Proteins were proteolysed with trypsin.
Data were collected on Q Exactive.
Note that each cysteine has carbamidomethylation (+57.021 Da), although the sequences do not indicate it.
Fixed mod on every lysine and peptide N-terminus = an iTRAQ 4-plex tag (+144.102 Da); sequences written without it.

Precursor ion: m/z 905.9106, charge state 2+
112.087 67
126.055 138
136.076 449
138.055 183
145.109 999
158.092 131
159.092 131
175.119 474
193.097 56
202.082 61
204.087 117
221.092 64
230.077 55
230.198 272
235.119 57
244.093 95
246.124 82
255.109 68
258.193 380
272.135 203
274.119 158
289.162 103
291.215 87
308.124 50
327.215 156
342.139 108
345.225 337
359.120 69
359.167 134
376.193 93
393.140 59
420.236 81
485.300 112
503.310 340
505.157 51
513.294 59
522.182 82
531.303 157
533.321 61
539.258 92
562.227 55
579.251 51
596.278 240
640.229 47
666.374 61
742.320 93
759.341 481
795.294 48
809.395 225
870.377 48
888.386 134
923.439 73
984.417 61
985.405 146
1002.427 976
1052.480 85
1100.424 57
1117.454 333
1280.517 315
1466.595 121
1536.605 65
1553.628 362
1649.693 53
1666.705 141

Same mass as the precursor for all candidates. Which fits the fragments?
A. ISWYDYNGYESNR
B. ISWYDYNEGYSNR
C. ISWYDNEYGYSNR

C.

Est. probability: 99%
Fragment annotation: y1 (175.12), y2 (289.16), y3 (376.19), y4 (539.26), y5 (596.28), y6 (759.34), y7 (888.39), y8 (1002.43), y9 (1117.45), y10 (1280.52), y11 (1466.60), y12 (1553.63), b1 (258.19), b2 (345.23), b3 (531.30), b5 (809.40), b6 (923.44), b7 (1052.48), y1-NH3 (158.09), y2-NH3 (272.14), y3-NH3 (359.17), y5-NH3 (579.25), y6-NH3 (742.32), y7-H2O (870.38), y8-H2O (984.42), y8-NH3 (985.41), y9-NH3 (1100.42), y12-NH3 (1536.61), b2-H2O (327.22), b3-H2O (513.29), a1 (230.20), a3 (503.31), internal-YG-CO (193.10), internal-SN (202.08), internal-YG (221.09), internal-DN (230.08), internal-NE (244.09), internal-SW-CO (246.12), internal-SW (274.12), internal-GYS (308.12), internal-DNE (359.12), internal-YDN (393.14), internal-YDNE (522.18), imm(R-NH3) (112.09), imm(Y) (136.08), imm(W) (159.09), tag ion (145.11)